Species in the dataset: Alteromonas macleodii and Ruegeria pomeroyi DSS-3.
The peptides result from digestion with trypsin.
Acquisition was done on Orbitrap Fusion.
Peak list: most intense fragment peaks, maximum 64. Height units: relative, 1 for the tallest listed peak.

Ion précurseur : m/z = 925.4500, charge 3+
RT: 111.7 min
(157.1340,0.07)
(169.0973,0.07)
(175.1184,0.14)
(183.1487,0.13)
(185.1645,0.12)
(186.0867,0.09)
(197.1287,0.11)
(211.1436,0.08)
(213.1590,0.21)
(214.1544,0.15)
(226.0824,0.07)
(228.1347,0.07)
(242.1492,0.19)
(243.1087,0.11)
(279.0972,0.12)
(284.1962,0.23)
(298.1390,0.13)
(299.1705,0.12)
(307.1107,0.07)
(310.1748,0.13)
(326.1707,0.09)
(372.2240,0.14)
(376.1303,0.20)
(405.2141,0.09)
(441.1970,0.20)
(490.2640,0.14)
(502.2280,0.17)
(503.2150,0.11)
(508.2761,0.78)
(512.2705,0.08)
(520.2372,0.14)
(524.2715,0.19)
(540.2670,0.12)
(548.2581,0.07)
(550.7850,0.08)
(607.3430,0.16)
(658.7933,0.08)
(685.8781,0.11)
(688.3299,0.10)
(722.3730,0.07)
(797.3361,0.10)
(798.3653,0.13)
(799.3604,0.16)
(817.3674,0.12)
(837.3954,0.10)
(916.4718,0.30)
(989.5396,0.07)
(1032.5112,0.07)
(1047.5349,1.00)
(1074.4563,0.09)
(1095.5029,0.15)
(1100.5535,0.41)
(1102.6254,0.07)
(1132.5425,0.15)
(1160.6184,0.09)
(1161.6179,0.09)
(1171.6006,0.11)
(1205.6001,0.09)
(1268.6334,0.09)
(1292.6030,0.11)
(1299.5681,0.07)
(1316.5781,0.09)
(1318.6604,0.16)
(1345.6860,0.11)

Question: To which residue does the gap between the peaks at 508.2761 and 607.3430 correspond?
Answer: Peak-to-peak difference 99.0669; matches valine (V), residue mass 99.0684.

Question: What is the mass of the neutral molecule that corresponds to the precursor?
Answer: 2773.328 Da, found by subtracting 1.00728 from the m/z and multiplying the difference by 3.

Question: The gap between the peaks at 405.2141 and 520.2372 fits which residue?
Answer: The residue matching the gap of 115.0231 is aspartate (D), residue mass 115.0269.

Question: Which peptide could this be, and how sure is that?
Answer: QLYDPAEGAENQINAIPLDDVPTYK
Match probability: 90%

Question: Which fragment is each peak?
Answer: internal PA at 169.10 | internal IP-CO at 183.15 | internal NA at 186.09 | internal VP at 197.13 | internal IP at 211.14 | a(2) at 214.15 | internal IN at 228.13 | b(2) at 242.15 | internal NQ at 243.11 | internal YD at 279.10 | internal PAE at 298.14 | internal INA at 299.17 | y(2) at 310.17 | internal PLD at 326.17 | b(3) at 405.21 | internal PLDD at 441.20 | y(4)-H2O at 490.26 | b(4)-H2O at 502.23 | b(4)-NH3 at 503.22 | y(4) at 508.28 | b(4) at 520.24 | y(9)(2+) at 524.27 | internal PLDDV at 540.27 | y(5) at 607.34 | b(6) at 688.33 | y(6) at 722.37 | b(7)-H2O at 799.36 | b(7) at 817.37 | y(7) at 837.40 | y(9) at 1047.53 | y(10) at 1160.62 | y(10) 13C at 1161.62 | b(12) at 1316.58 | y(12) at 1345.69

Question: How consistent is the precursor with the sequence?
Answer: A theoretical m/z of 925.4555 puts the error at -5.9 ppm.

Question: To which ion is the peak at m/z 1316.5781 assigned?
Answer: Ion: b(12). m/z: 1316.5781. Corresponds to the first 12 residues (QLYDPAEGAENQ), charge 1+.

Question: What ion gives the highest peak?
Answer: You are looking at y(9) at m/z 1047.5349, which corresponds to the last 9 residues (PLDDVPTYK), charge 1+.

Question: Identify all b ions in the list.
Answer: b2, b3, b4, b6, b7 and b12.